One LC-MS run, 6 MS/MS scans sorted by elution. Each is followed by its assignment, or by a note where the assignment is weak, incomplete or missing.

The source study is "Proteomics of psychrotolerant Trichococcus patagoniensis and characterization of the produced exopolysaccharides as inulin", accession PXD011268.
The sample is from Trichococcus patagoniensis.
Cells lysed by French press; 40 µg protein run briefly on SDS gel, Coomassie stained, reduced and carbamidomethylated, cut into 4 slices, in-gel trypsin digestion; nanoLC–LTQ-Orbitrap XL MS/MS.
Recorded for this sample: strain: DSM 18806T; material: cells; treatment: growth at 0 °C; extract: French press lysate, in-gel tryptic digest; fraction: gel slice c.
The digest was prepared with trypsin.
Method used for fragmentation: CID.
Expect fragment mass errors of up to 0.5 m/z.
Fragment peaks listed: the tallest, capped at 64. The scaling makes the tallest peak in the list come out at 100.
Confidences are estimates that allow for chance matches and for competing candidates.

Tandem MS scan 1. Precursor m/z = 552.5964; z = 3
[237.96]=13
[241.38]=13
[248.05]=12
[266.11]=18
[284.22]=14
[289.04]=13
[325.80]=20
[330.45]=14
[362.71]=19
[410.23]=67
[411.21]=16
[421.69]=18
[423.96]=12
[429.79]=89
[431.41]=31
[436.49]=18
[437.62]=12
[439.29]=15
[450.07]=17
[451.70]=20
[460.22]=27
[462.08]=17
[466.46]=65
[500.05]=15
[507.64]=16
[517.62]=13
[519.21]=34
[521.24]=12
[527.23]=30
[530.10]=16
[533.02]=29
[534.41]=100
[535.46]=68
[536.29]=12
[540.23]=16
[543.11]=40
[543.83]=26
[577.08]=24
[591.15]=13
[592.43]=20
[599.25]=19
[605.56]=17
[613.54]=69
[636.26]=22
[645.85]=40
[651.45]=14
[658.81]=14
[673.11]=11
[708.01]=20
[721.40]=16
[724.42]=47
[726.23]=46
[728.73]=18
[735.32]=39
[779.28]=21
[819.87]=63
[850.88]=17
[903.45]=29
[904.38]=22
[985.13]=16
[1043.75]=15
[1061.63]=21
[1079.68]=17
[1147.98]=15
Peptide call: IKSDMIDEFM(+15.99)PKGE
Confidence: very likely
Explained peaks:
577.08: y5
289.04: y5(2+)
724.42: y6
362.71: y6(2+)
708.01: y12(2+)
466.46: b8(2+)
540.23: b9(2+)
613.54: b10(2+)
726.23: b12(2+)

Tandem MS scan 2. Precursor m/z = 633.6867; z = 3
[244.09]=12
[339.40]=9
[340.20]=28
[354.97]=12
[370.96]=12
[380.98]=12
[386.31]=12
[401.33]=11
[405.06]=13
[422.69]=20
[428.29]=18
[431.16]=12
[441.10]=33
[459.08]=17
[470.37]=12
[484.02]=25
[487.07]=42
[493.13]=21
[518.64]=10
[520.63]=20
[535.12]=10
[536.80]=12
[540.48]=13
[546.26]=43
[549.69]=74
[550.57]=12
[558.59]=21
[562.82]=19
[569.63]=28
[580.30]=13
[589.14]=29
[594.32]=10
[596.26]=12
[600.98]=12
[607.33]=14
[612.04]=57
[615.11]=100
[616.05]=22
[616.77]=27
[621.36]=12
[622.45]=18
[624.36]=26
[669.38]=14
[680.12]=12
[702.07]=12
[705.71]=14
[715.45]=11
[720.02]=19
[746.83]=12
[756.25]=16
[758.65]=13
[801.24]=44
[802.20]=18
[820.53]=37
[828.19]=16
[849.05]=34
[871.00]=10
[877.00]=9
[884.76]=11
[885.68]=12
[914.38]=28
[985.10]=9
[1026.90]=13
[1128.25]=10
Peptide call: ARNFSAGPAILPESVLEK
Confidence: very likely
Explained peaks:
705.71: y14(2+)
493.13: b10(2+)
877.00: b17(2+)
401.33: b8(2+) or y7(2+)
549.69: y10(2+) or b11(2+)
801.24: y7 or b8
914.38: y8 or y17(2+)

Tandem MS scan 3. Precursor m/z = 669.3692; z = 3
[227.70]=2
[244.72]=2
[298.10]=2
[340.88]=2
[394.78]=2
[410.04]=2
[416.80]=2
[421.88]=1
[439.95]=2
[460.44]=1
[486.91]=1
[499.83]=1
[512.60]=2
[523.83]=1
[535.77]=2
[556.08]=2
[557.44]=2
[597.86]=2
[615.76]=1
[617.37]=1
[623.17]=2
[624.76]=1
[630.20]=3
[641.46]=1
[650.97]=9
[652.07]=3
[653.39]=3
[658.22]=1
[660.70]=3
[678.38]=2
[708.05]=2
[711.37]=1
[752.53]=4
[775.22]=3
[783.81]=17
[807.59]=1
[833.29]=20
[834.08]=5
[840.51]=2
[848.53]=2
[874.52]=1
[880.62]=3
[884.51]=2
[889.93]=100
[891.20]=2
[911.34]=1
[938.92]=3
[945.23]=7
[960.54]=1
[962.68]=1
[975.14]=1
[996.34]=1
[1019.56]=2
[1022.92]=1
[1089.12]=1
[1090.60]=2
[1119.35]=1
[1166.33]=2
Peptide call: VQIVGDDLFVTNTEKLSK
Confidence: very likely
Explained peaks:
1019.56: y9
783.81: y14(2+)
833.29: y15(2+)
889.93: y16(2+)
650.97: b12(2+)
945.23: y17-H2O(2+)

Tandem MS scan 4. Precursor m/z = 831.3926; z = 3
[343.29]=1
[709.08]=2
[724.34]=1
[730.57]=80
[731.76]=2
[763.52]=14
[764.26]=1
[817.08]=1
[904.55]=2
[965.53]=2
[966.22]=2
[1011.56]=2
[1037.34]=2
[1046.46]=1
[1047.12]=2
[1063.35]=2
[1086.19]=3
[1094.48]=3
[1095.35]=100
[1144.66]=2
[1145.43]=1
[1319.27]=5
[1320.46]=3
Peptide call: GFVPASM(+15.99)VEDHFVEDFSSYKGK
Confidence: toss-up
Explained peaks:
1095.35: y19(2+)
730.57: y19(3+)
763.52: y20(3+)
1086.19: y19-H2O(2+)

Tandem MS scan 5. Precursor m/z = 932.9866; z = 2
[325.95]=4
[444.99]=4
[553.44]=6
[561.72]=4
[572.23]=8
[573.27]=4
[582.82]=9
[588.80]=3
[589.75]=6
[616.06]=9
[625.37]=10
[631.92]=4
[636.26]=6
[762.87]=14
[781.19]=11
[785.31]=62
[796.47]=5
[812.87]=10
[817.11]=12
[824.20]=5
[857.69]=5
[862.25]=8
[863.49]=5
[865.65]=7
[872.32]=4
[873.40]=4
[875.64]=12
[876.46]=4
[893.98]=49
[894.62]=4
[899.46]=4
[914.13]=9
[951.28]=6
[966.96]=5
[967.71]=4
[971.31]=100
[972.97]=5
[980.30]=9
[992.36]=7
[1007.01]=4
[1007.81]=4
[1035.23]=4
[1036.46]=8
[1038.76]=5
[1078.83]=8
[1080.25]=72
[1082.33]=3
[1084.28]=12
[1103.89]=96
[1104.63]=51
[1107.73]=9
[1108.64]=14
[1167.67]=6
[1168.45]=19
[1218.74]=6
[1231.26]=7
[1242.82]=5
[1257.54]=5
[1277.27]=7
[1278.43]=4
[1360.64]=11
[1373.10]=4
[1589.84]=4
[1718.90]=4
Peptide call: EFVEEFIWPTLQAGAK
Confidence: very likely
Explained peaks:
785.31: y8
971.31: y9
1084.28: y10
1360.64: y12
781.19: b6
893.98: b7
1080.25: b8
616.06: b5-H2O

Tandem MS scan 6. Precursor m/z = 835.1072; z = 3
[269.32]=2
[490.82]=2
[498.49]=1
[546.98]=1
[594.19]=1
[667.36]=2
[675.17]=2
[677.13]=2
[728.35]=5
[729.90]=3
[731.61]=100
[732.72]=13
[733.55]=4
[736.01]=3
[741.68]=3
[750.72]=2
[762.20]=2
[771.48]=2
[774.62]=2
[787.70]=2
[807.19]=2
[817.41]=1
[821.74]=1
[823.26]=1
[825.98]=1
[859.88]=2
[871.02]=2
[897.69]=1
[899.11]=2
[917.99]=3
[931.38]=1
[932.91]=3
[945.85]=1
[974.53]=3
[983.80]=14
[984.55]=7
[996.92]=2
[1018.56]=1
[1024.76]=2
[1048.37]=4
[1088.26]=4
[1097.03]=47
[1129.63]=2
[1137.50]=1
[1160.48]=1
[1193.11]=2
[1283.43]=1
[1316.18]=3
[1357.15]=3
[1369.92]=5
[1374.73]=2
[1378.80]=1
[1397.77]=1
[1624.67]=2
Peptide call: YFPEPDLPGLTISQEWIDRVK
Confidence: very likely
Explained peaks:
1374.73: y11
983.80: y17(2+)
1048.37: y18(2+)
1097.03: y19(2+)
731.61: y19(3+)
1088.26: y19-H2O(2+)